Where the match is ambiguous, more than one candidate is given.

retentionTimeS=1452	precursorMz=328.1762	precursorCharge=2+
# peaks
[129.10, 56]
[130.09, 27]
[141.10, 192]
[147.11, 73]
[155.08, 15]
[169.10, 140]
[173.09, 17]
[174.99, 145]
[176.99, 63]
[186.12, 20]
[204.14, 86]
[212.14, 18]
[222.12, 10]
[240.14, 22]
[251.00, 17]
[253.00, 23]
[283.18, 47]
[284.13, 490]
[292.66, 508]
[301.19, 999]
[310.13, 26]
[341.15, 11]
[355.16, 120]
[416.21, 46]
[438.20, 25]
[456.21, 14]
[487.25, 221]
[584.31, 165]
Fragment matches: 147.11 (y1); 204.14 (y2); 301.19 (y3); 416.21 (y4); 487.25 (y5); 584.31 (y6); 292.66 (y6++); 169.10 (b2); 240.14 (b3); 355.16 (b4); 129.10 (y1-H2O); 130.09 (y1-NH3); 186.12 (y2-H2O); 283.18 (y3-H2O); 222.12 (b3-H2O); 141.10 (a2); 212.14 (a3); 155.08 (PG internal); 284.13 (PAD internal); 341.15 (ADPG internal); 438.20 (PADPG internal)
Peptide call: APADPGK
Chance of being right: 0.99
PTMs: none
Chemical formula: C28H46N8O10
Calculated monoisotopic mass: 654.3337 Da
Bond coverage: 6 of 6
Neutral mass: 654.338 Da

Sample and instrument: The biological material was derived from Homo sapiens. The proteins had been digested by trypsin. Frag. method: HCD.